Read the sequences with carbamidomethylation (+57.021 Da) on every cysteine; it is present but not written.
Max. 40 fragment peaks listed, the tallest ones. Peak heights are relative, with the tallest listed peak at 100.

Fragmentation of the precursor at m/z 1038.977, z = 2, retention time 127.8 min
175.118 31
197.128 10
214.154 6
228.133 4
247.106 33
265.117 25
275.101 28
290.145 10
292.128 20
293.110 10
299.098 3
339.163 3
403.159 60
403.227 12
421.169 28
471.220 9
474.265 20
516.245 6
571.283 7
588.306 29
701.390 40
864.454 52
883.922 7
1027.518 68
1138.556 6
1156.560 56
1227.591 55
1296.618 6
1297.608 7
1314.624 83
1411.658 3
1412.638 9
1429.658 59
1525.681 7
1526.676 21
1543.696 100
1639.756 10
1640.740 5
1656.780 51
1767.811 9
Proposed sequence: EYQLNDSAEYYLNALDR, near certain, 99%
Modified residues: none | Bond coverage: 15 of 16 | Source protein: Guanine nucleotide-binding protein G(i) subunit alpha (MEDL_25129, A0A8S3RSG3) | Protein positions: 145-161 | Observed mass: 2075.939 Da
Matched peaks:
m/z 175.118: y1
m/z 228.133: internal-LN
m/z 265.117: a2
m/z 275.101: b2-H2O
m/z 290.145: y2
m/z 292.128: internal-YQ
m/z 293.110: b2
m/z 403.159: b3-H2O
m/z 403.227: y3
m/z 421.169: b3
m/z 471.220: internal-QLND
m/z 474.265: y4
m/z 516.245: b4-H2O
m/z 571.283: y5-NH3
m/z 588.306: y5
m/z 701.390: y6
m/z 864.454: y7
m/z 883.922: y15-H2O^2
m/z 1027.518: y8
m/z 1138.556: y9-H2O
m/z 1156.560: y9
m/z 1227.591: y10
m/z 1296.618: y11-H2O
m/z 1297.608: y11-NH3
m/z 1314.624: y11
m/z 1412.638: y12-NH3
m/z 1429.658: y12
m/z 1525.681: y13-H2O
m/z 1526.676: y13-NH3
m/z 1543.696: y13
m/z 1639.756: y14-NH3
m/z 1656.780: y14
m/z 1767.811: y15-NH3

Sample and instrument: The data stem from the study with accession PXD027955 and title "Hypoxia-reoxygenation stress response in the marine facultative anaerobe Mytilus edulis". The sample was prepared from Mytilus edulis. Digestion was done with trypsin. Instrument: Q Exactive.